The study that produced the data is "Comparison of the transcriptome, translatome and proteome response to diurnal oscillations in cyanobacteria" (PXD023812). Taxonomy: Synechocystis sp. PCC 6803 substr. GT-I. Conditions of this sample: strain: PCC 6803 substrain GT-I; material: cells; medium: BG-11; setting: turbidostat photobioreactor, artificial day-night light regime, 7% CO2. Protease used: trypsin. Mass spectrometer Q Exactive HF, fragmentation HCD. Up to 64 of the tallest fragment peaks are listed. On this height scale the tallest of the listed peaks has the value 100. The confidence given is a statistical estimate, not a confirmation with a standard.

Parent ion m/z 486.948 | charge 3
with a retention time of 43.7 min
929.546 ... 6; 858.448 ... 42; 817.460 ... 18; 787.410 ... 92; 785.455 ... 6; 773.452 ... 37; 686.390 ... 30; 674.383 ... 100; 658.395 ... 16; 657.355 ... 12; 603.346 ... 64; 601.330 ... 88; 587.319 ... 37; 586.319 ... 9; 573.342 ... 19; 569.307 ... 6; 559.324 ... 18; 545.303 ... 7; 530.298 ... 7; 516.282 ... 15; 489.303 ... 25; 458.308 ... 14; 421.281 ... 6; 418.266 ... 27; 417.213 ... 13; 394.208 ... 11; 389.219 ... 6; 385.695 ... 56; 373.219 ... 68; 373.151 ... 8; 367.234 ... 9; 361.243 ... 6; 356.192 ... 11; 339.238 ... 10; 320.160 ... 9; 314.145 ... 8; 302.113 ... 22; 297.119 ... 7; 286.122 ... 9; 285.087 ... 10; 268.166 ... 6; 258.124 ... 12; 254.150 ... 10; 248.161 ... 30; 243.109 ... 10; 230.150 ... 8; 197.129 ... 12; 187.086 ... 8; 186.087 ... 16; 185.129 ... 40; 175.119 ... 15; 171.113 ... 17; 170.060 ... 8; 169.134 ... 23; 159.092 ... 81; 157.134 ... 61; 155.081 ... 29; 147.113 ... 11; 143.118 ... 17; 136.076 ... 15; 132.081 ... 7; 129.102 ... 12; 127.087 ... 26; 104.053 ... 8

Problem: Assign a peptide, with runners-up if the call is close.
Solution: LGPVYGVVANAGITK, almost certain

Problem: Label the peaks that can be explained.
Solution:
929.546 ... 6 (y10); 858.448 ... 42 (n/a); 817.460 ... 18 (n/a); 787.410 ... 92 (n/a); 785.455 ... 6 (b8); 773.452 ... 37 (y8); 686.390 ... 30 (b7); 674.383 ... 100 (y7); 658.395 ... 16 (a7); 657.355 ... 12 (y7-NH3); 603.346 ... 64 (y6); 601.330 ... 88 (n/a); 587.319 ... 37 (b6); 586.319 ... 9 (y6-NH3); 573.342 ... 19 (n/a); 569.307 ... 6 (b6-H2O); 559.324 ... 18 (a6); 545.303 ... 7 (n/a); 530.298 ... 7 (b5); 516.282 ... 15 (int. PVYGV); 489.303 ... 25 (y5); 458.308 ... 14 (n/a); 421.281 ... 6 (n/a); 418.266 ... 27 (y4); 417.213 ... 13 (int. GPVY); 394.208 ... 11 (n/a); 389.219 ... 6 (n/a); 385.695 ... 56 (n/a); 373.219 ... 68 (n/a); 373.151 ... 8 (n/a); 367.234 ... 9 (b4); 361.243 ... 6 (y3); 356.192 ... 11 (int. VANA); 339.238 ... 10 (a4); 320.160 ... 9 (int. VYG); 314.145 ... 8 (int. ANAG); 302.113 ... 22 (n/a); 297.119 ... 7 (n/a); 286.122 ... 9 (n/a); 285.087 ... 10 (n/a); 268.166 ... 6 (b3); 258.124 ... 12 (n/a); 254.150 ... 10 (int. GPV); 248.161 ... 30 (y2); 243.109 ... 10 (int. NAG); 230.150 ... 8 (y2-H2O); 197.129 ... 12 (n/a); 187.086 ... 8 (n/a); 186.087 ... 16 (n/a); 185.129 ... 40 (n/a); 175.119 ... 15 (n/a); 171.113 ... 17 (b2); 170.060 ... 8 (n/a); 169.134 ... 23 (n/a); 159.092 ... 81 (n/a); 157.134 ... 61 (n/a); 155.081 ... 29 (n/a); 147.113 ... 11 (y1); 143.118 ... 17 (a2); 136.076 ... 15 (immonium Y); 132.081 ... 7 (n/a); 129.102 ... 12 (y1-H2O); 127.087 ... 26 (n/a); 104.053 ... 8 (n/a)
Likely co-fragmented peptide: LAWDIPTR, 2+, precursor 486.27. Ions: y1 175.12, b2 185.13, y3 373.22, y5 601.33, y6 787.41, y7 858.45